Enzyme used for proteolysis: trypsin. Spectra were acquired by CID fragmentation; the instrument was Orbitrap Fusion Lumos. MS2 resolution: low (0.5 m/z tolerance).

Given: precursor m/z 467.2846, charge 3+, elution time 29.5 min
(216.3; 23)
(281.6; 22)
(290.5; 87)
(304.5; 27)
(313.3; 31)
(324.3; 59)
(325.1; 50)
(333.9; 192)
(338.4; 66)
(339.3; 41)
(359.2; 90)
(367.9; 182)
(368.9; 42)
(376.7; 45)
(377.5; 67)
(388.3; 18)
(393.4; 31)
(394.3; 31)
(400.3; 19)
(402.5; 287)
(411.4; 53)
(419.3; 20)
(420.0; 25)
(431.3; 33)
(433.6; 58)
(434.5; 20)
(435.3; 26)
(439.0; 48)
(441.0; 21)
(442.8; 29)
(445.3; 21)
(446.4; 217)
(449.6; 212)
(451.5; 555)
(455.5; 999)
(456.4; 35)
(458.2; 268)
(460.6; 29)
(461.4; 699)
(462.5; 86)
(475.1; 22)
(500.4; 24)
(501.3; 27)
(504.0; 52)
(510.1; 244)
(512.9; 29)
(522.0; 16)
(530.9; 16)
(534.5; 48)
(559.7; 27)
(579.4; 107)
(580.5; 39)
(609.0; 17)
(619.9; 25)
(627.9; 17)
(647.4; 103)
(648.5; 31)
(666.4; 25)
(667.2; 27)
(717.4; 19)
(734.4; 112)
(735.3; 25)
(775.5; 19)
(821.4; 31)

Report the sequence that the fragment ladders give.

Since the precursor at m/z 467.2846 has charge 3+, its neutral mass is 1398.832 Da.

y-ion series, C-terminus onward, starting at 19.018 (water plus a proton):
y1 451.5: +432.5 = K(+304.21)
y2 579.4: +127.9 = Q
y3 666.4: +87.0 = S
Intact peptide (MH+) less the final y ion: 733.4 = a gap, not read here

b ladder from the N-terminus, baseline proton = 1.007:
b2 534.5: +533.5 = a mass that would fit D + N, or Q + T, after taking off the terminal +304.21
b3 647.4: +112.9 = L/I
b4 734.4: +87.0 = S
b5 821.4: +87.0 = S
How far from the last b ion to MH+ minus water? 560.4 = a mass that would fit K(+304.21) + Q

These singly charged ions give only part of the sequence: [533.5]LSSQK[+304.2071]. L stands for leucine or isoleucine, which have the same mass.

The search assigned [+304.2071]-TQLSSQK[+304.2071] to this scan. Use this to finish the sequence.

[+304.2071]-TQ accounts for the 533.5 gap (calc. 533.313).
Total: 1398.833 Da calculated, 1398.832 Da from the precursor.

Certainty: very strong, 99%
Fragment ions: 451.5 y1 | 579.4 y2 | 290.5 y2++ | 666.4 y3 | 333.9 y3++ | 377.5 y4++ | 534.5 b2 | 647.4 b3 | 734.4 b4 | 367.9 b4++ | 821.4 b5 | 402.5 b5-H2O++ | 461.4 prec-H2O+++ | 580.5 y2 isotope | 735.3 b4 isotope